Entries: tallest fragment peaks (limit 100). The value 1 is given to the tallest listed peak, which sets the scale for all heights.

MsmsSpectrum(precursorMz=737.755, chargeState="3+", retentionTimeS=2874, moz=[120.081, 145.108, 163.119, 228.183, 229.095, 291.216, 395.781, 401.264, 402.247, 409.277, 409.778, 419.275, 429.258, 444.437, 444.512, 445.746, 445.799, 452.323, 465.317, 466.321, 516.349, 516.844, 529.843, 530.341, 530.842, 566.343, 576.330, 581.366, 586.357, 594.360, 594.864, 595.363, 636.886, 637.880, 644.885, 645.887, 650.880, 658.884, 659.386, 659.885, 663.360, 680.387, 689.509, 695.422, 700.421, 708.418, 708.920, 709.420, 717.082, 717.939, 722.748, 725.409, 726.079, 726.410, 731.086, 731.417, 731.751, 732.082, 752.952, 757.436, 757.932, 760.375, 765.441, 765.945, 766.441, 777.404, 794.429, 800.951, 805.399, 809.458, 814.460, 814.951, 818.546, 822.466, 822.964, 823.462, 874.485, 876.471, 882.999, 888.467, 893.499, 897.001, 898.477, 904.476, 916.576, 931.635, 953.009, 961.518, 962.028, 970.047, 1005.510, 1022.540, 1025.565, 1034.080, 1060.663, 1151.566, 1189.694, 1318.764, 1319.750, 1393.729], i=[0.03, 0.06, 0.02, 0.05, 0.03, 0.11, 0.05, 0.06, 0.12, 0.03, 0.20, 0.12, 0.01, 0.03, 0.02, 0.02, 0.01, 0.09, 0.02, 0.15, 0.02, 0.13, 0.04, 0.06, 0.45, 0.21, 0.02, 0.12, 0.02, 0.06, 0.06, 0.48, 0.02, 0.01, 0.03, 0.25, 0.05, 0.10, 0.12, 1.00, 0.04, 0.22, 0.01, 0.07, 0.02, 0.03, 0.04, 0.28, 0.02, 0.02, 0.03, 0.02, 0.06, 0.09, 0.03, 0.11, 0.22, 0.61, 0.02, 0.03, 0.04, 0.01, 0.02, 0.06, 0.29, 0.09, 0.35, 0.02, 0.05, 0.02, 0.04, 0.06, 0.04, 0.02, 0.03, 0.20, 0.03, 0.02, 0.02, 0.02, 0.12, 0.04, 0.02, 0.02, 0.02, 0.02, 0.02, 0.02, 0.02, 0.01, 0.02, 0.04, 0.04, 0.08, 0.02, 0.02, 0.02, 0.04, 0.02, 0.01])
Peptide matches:
#1 (+144.10)-K(+144.10)K(+144.10)ELEEEVNNFQK(+144.10) 99%
Bond coverage: 11 of 12; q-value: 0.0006; Protein match: Septin-11 (SEPTIN11, Q9NVA2); Residues: 385-397; Species: Homo sapiens; Observed mass: 2210.243 Da; Order not fixed by the main ion series: K1-K2
Explained peaks: 120.081 is immonium F, 145.108 is cleaved tag, 229.095 is internal-NN, 291.216 is y1, 401.264 is b3-NH3++, 402.247 is y2-NH3, 409.778 is b3++, 419.275 is y2, 466.321 is b4++, 530.842 is b5++, 566.343 is y3, 586.357 is b6-H2O++, 595.363 is b6++, 650.880 is b7-H2O++, 659.885 is b7++, 663.360 is y4-NH3, 680.387 is y4, 689.509 is b2, 700.421 is b8-H2O++, 709.420 is b8++, 731.751 is precursor-H2O+++, 732.082 is precursor-NH3+++, 757.436 is b9-H2O++, 757.932 is b9-NH3++, 766.441 is b9++, 777.404 is y5-NH3, 794.429 is y5, 814.460 is b10-H2O++, 814.951 is b10-NH3++, 818.546 is b3, 823.462 is b10++, 876.471 is y6-NH3, 893.499 is y6, 897.001 is b11++, 931.635 is b4, 1005.510 is y7-NH3, 1022.540 is y7, 1318.764 is b7, 1319.750 is b7 13C

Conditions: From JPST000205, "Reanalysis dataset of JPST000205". organism=Homo sapiens. Quantitative proteomics comparing a metastatic clone of the colorectal cancer cell line HCT116 with its non-metastatic parent clone. Samples were iTRAQ 4-plex labelled (metastatic: 116/117. Sample details: strain: HCT116; material: cells; health: colorectal cancer; itraq mix: metastatic clone (116, 117) vs non-metastatic parent clone (114, 115). Digest: trypsin. The spectra were recorded on LTQ Orbitrap Velos.